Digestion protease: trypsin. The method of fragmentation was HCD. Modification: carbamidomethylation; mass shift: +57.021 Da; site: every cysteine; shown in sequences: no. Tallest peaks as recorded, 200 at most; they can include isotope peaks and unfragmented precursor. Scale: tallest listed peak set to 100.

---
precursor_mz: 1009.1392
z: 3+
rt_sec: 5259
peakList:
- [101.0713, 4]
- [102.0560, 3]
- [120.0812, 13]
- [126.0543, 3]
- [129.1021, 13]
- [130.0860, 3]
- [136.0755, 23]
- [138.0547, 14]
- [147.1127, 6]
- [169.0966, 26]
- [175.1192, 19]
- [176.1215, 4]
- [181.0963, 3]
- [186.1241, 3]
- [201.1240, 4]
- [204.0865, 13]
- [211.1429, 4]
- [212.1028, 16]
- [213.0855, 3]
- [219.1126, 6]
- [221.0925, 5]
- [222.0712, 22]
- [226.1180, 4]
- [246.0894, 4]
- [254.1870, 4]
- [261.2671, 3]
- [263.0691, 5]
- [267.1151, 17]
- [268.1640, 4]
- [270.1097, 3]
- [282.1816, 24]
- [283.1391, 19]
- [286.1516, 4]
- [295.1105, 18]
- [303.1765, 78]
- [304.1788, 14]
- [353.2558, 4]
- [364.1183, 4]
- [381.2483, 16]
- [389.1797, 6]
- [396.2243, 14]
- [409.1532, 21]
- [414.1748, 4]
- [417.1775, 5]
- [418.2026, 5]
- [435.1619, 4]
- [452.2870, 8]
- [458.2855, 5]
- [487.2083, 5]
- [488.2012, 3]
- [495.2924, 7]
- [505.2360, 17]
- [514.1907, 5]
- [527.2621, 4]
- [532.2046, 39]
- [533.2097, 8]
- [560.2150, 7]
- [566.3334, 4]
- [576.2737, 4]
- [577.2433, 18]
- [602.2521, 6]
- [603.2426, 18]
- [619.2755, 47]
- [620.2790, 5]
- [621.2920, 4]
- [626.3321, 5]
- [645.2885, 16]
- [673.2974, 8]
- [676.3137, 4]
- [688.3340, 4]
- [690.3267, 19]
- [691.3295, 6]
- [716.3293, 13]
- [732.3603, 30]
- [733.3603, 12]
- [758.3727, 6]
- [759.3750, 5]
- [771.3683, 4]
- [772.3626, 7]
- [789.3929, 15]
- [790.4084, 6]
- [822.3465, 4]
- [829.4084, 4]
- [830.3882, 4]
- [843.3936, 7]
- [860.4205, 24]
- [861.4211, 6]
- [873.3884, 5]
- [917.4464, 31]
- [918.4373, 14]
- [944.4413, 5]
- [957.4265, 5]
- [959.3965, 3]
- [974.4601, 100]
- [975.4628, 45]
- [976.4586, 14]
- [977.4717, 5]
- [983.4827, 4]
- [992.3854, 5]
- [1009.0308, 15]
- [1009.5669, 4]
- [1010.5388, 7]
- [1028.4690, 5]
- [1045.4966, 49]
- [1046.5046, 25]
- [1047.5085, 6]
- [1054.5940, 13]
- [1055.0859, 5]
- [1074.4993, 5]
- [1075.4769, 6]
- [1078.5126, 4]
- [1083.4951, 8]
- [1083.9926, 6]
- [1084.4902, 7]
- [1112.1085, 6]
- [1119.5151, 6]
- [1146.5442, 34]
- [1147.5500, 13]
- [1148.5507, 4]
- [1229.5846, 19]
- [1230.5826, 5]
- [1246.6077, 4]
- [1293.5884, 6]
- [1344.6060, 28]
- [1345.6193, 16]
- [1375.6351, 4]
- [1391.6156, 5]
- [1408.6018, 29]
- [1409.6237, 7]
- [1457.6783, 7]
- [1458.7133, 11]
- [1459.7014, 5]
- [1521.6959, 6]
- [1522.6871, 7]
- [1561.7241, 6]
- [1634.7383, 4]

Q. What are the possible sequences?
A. YMNPAIVAPDGFDIIDM[+15.9949]TAGGQINSDQR (0.99)

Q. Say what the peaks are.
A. 101.0713 is imm. Q, 120.0812 is imm. F, 136.0755 is imm. Y, 169.0966 is internal PA, 175.1192 is y1, 176.1215 is y1 isotope, 212.1028 is internal NP, 213.0855 is internal PD, 246.0894 is internal MN, 263.0691 is internal DM[+15.9949], 267.1151 is a2, 268.1640 is internal VAP, 270.1097 is internal PDG, 282.1816 is internal PAI, 283.1391 is internal NPA, 286.1516 is y2-NH3, 295.1105 is b2, 303.1765 is y2, 304.1788 is y2 isotope, 364.1183 is internal DM[+15.9949]T, 381.2483 is internal PAIV, 396.2243 is internal NPAI, 409.1532 is b3, 417.1775 is internal PDGF, 418.2026 is y3, 452.2870 is internal PAIVA, 488.2012 is b4-H2O, 505.2360 is y4, 532.2046 is internal PDGFD, 533.2097 is internal PDGFD isotope, 560.2150 is b5-NH3, 577.2433 is b5, 602.2521 is y5-NH3, 619.2755 is y5, 620.2790 is y5 isotope, 645.2885 is internal PDGFDI, 673.2974 is b6-NH3, 690.3267 is b6, 691.3295 is b6 isotope, 732.3603 is y6, 733.3603 is y6 isotope, 772.3626 is b7-NH3, 789.3929 is b7, 843.3936 is b8-NH3, 860.4205 is b8, 861.4211 is b8 isotope, 917.4464 is y8, 957.4265 is y9-NH3, 974.4601 is y9, 975.4628 is y9 isotope, 976.4586 is y9 2nd isotope, 1028.4690 is y10-NH3, 1045.4966 is y10, 1046.5046 is y10 isotope, 1047.5085 is y10 2nd isotope, 1074.4993 is y20-H2O++, 1083.4951 is y20++, 1083.9926 is y20++ isotope, 1084.4902 is y20++ 2nd isotope, 1146.5442 is y11, 1147.5500 is y11 isotope, 1148.5507 is y11 2nd isotope, 1229.5846 is y12-CH4SO, 1230.5826 is y12-CH4SO isotope, 1293.5884 is y12, 1344.6060 is y13-CH4SO, 1345.6193 is y13-CH4SO isotope, 1391.6156 is b13, 1408.6018 is y13, 1521.6959 is y14, 1522.6871 is y14 isotope

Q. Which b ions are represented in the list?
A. b2, b3, b5, b6, b7, b8 and b13.

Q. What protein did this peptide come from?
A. Ras GTPase-activating-like protein IQGAP2 (IQGAP2, Q13576), residues 1108 to 1135.